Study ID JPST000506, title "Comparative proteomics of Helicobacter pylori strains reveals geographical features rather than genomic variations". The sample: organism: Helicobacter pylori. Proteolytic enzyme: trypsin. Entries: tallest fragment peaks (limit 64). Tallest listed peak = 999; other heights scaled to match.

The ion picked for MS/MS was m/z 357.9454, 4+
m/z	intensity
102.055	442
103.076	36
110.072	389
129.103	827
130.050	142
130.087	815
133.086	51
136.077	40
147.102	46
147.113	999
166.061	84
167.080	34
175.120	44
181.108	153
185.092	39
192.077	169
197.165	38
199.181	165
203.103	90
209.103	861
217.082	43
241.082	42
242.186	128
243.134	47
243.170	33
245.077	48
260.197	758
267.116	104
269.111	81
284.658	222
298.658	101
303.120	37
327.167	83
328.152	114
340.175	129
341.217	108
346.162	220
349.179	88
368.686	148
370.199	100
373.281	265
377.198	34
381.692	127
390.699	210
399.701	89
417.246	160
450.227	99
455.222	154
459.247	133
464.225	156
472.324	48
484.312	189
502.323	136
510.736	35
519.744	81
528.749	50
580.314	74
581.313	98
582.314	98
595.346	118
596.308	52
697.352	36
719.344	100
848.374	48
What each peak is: immonium E at 102.06; immonium H at 110.07; y1-H2O+ at 129.10; y1-NH3+ at 130.09; y1+ at 147.11; a2+ at 181.11; internal-TT-H2O at 185.09; internal-TT at 203.10; b2+ at 209.10; y2-H2O+ at 242.19; internal-EL at 243.13; y2-NH3+ at 243.17; y2+ at 260.20; b5++ at 298.66; b3-H2O+ at 328.15; b6-H2O++ at 340.18; b3+ at 346.16; b6++ at 349.18; y3+ at 373.28; b7-H2O++ at 390.70; b7++ at 399.70; b8-H2O++ at 455.22; b4+ at 459.25; b8++ at 464.23; y4-H2O+ at 484.31; y4+ at 502.32; b9-H2O++ at 519.74; b9++ at 528.75; b5+ at 596.31; b6+ at 697.35
Potential peptides: {"AHHIHTTEELLK": "99%"}
Elemental formula: C63H101N19O19; Theoretical neutral mass: 1427.7521 Da; Mass error: +0.3 ppm; Intensity explained: 73%; Precursor neutral mass: 1427.752 Da; Stretches of unproven order: A1-H2